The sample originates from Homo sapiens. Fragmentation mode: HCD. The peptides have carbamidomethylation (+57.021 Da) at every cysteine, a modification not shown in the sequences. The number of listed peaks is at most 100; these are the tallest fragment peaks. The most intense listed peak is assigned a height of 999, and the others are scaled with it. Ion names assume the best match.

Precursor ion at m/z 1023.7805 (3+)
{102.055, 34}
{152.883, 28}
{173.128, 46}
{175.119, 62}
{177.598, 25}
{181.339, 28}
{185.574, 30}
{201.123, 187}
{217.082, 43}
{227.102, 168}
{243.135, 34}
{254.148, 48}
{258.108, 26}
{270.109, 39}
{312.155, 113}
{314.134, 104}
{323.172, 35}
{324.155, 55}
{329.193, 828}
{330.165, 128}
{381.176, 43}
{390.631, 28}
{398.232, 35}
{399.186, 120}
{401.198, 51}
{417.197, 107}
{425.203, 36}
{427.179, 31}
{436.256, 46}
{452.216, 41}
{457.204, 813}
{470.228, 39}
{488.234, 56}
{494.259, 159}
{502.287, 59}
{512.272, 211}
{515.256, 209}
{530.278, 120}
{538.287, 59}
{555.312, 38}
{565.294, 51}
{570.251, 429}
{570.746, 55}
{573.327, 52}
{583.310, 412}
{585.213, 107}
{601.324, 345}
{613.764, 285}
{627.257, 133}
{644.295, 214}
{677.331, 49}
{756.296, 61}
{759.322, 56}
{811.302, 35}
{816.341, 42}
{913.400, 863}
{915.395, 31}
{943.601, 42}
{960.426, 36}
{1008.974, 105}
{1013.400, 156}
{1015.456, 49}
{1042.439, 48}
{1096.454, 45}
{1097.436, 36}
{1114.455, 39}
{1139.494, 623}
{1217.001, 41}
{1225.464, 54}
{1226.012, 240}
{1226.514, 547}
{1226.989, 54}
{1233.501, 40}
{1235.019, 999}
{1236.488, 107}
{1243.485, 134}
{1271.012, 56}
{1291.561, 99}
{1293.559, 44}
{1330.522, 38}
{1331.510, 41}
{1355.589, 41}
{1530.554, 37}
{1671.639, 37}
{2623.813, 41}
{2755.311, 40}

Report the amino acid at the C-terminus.
Arginine [R].

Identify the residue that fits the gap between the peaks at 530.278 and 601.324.
Peak-to-peak difference 71.046; matches alanine (A), residue mass 71.037.

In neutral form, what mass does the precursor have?
3068.320 Da, from (m/z − 1.00728) × 3.

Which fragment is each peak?
m/z 175.119: y1 +R
m/z 329.193: y3 +PG
m/z 515.256: y5 +GE
m/z 644.295: y6 +E
m/z 759.322: y7 +D
m/z 816.341: y8 +G
m/z 913.400: y9 +P
m/z 457.204: y9^2
m/z 1042.439: y10 +E
m/z 1139.494: y11 +P
m/z 570.251: y11^2
m/z 1226.514: y12 +S
m/z 613.764: y12^2
m/z 1235.019: y24^2
m/z 201.123: b2 +SL
m/z 330.165: b3 +E
m/z 417.197: b4 +S
m/z 530.278: b5 +L
m/z 601.324: b6 +A
m/z 1226.012: y24-H2O^2
m/z 312.155: b3-H2O
m/z 399.186: b4-H2O
m/z 512.272: b5-H2O
m/z 583.310: b6-H2O
m/z 173.128: a2
m/z 502.287: a5
m/z 573.327: a6
m/z 217.082: internal-ES
m/z 227.102: internal-PE
m/z 243.135: internal-LE
m/z 258.108: internal-EGA
m/z 270.109: internal-PGD
m/z 314.134: internal-PES
m/z 324.155: internal-PPE
m/z 381.176: internal-PEPG
m/z 585.213: internal-PGDEGE
m/z 627.257: internal-PPESTD
m/z 102.055: Imm-E

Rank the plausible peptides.
SLESLAPPESTDEGAETESPEPGDEGEPGR 99%

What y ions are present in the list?
y1, y3, y5, y6, y7, y8, y9, y10, y11, y12 and y24.

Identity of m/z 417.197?
mz=417.197; ion=b4; description=the first 4 residues (SLES), charge 1+